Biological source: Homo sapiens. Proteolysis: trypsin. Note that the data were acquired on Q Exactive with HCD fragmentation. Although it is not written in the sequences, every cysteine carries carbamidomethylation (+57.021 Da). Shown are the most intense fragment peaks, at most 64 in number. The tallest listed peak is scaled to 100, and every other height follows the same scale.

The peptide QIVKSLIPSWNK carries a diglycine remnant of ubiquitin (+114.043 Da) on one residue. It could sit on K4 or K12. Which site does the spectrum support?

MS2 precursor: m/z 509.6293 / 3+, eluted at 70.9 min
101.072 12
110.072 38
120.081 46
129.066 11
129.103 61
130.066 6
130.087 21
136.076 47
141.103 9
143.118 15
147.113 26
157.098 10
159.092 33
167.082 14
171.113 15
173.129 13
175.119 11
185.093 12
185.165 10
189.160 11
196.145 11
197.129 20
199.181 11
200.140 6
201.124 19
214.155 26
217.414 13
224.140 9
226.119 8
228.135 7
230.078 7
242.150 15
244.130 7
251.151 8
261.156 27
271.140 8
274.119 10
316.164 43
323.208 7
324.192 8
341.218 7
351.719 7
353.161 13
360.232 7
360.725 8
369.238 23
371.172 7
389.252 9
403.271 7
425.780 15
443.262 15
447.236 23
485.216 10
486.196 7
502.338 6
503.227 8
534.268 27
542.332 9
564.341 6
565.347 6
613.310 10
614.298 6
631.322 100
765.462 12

Position of the modification: K4. Written out: QIVK[GG]SLIPSWNK. The fragment evidence, y5++ at 316.164, y4+ at 534.268 and y5+ at 631.322, agrees with K4 but not with K12.

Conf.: very high
Peak labels: 101.072 = a1+, 129.103 = y1-H2O+, 130.087 = y1-NH3+, 147.113 = y1+, 157.098 = int. PS-CO, 159.092 = imm. W, 167.082 = int. PS-H2O, 173.129 = int. SL-CO, 185.093 = int. PS, 201.124 = int. SL, 214.155 = a2+, 224.140 = b2-H2O+, 242.150 = b2+, 244.130 = y2-NH3+, 261.156 = y2+, 274.119 = int. SW, 316.164 = y5++, 323.208 = b3-H2O+, 324.192 = b3-NH3+, 341.218 = b3+, 353.161 = int. PSW-H2O, 371.172 = int. PSW, 443.262 = int. K[GG]SL, 447.236 = y3+, 485.216 = int. PSWN, 534.268 = y4+, 542.332 = int. IVK[GG]S, 565.347 = b4-H2O+, 613.310 = y5-H2O+, 614.298 = y5-NH3+, 631.322 = y5+, 765.462 = b6-H2O+